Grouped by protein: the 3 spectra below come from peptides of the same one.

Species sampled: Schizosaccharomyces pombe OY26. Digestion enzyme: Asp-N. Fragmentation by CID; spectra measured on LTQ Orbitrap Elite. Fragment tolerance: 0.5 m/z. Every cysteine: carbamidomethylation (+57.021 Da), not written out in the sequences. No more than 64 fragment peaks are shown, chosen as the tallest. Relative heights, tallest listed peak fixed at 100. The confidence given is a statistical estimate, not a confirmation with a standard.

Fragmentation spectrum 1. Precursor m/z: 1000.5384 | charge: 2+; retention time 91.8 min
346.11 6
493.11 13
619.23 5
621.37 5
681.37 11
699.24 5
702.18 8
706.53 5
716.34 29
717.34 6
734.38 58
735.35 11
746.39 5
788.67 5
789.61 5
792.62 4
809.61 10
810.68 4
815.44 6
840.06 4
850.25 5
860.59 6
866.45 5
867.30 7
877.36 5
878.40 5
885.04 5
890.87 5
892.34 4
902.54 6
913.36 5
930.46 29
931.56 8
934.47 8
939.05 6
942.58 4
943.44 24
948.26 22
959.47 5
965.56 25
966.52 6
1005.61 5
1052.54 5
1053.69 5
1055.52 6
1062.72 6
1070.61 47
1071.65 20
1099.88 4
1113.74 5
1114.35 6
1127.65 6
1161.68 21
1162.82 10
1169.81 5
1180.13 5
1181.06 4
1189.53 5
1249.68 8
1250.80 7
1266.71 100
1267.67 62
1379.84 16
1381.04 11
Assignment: DTFEKIPVPLNNLEKGVS (very high, 99%)
Peak identities: 746.39 [y7], 860.59 [y8], 1070.61 [y10], 1266.71 [y12], 1379.84 [y13], 943.44 [y17^2], 493.11 [b4], 621.37 [b5], 734.38 [b6], 930.46 [b8], 948.26 [b17^2], 1052.54 [y10-H2O], 1249.68 [y12-NH3], 681.37 [y13-H2O^2], 346.11 [b3-H2O], 716.34 [b6-H2O], 902.54 [a8], 735.35 [b6 M+1], 931.56 [b8 M+1], 1071.65 [y10 M+1], 1250.80 [y12-NH3 M+1], 1267.67 [y12 M+1]

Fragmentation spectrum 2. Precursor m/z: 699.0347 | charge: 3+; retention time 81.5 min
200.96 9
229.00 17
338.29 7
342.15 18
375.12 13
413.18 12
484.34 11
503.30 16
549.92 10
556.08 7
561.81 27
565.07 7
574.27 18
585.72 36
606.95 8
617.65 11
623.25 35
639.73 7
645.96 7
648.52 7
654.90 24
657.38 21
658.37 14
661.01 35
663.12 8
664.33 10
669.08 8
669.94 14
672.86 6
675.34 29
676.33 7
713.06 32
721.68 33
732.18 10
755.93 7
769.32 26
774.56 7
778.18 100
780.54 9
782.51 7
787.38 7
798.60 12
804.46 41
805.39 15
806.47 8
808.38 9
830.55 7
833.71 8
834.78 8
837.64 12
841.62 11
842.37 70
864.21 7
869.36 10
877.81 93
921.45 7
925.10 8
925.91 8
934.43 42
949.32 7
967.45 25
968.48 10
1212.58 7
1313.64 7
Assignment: DLLAKIQTNMYETAKAER (very high, 99%)
Peak identities: 375.12 [y3], 503.30 [y4], 574.27 [y5], 675.34 [y6], 338.29 [y6^2], 804.46 [y7], 967.45 [y8], 484.34 [y8^2], 549.92 [y9^2], 1212.58 [y10], 606.95 [y10^2], 1313.64 [y11], 721.68 [y12^2], 778.18 [y13^2], 842.37 [y14^2], 561.81 [y14^3], 877.81 [y15^2], 585.72 [y15^3], 934.43 [y16^2], 623.25 [y16^3], 661.01 [y17^3], 229.00 [b2], 342.15 [b3], 413.18 [b4], 782.51 [b7], 565.07 [b10^2], 787.38 [y7-NH3], 925.10 [y16-H2O^2], 657.38 [y11^2 or y6-H2O], 769.32 [y13-NH3^2 or y13-H2O^2], 676.33 [y6 M+1], 805.39 [y7 M+1], 968.48 [y8 M+1]

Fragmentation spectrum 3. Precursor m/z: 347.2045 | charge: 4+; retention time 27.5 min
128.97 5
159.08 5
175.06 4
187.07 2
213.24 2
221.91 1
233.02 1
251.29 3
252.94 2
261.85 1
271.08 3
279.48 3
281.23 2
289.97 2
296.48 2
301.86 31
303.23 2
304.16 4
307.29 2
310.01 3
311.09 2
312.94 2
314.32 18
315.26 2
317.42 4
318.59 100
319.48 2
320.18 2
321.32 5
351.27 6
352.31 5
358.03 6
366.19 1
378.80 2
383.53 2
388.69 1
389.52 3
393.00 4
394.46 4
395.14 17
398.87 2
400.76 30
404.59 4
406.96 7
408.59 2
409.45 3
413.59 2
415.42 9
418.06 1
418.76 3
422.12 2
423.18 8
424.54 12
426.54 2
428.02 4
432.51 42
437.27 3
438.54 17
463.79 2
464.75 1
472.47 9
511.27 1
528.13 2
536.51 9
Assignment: DAKKNQVTAVRR (very high, 99%)
Peak identities: 175.06 [y1], 301.86 [y5^2], 415.42 [y7^2], 472.47 [y8^2], 536.51 [y9^2], 400.76 [y10^3], 424.54 [y11^3], 314.32 [y2-NH3], 159.08 [a2]

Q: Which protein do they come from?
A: Putative proline--tRNA ligase C19C7.06 (prs1, O60155).

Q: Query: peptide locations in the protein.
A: DAKKNQVTAVRR (569-580), DTFEKIPVPLNNLEKGVS (581-598), DLLAKIQTNMYETAKAER (599-616).

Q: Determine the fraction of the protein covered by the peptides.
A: 48 of 716 residues covered (7%).